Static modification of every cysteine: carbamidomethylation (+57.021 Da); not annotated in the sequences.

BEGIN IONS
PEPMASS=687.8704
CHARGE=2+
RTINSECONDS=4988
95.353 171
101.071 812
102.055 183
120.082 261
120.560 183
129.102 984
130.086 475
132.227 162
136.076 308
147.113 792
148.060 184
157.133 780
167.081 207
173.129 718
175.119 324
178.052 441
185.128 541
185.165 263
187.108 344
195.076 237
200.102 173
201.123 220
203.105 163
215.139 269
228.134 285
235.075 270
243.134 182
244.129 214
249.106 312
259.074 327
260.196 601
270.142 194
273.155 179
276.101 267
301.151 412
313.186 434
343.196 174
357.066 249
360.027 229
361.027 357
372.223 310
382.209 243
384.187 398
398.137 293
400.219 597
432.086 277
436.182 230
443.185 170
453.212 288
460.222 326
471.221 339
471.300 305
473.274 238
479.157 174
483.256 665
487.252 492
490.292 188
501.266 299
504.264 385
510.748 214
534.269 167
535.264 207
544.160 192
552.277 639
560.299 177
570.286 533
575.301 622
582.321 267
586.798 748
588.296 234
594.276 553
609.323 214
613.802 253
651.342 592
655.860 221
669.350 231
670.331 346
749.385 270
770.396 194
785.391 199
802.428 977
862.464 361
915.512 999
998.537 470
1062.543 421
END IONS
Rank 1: LAQM(ox)INLADEIK, 0.99
Molecular formula: C59H103N15O20S
Monoisotopic mass: 1373.7225 Da
Precursor error: +2.8 ppm
Bond coverage: 8 of 11
Protein match: Glycine--tRNA ligase beta subunit (glyS, A0ABM5LYU8)
Residues the ladder does not order: L1-A2, N6-L7, D9-E10
Interpreted peaks: 101.071 -> immonium Q | 102.055 -> immonium E | 129.102 -> y1-H2O | 130.086 -> y1-NH3 | 147.113 -> y1 | 157.133 -> a2 | 185.128 -> b2 | 260.196 -> y2 | 313.186 -> b3 | 460.222 -> b4 | 504.264 -> y4 | 575.301 -> y5 | 586.798 -> y10-H2O++ | 802.428 -> y7 | 915.512 -> y8 | 1062.543 -> y9

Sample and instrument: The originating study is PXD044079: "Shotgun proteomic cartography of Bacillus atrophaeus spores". The sample was sourced from Bacillus atrophaeus ATCC 9372. Sample details: strain: ATCC 9372; material: spores; extract: SDS-PAGE single band, trypsin digest. Proteolysis: trypsin. Instrument of acquisition: Q Exactive HF.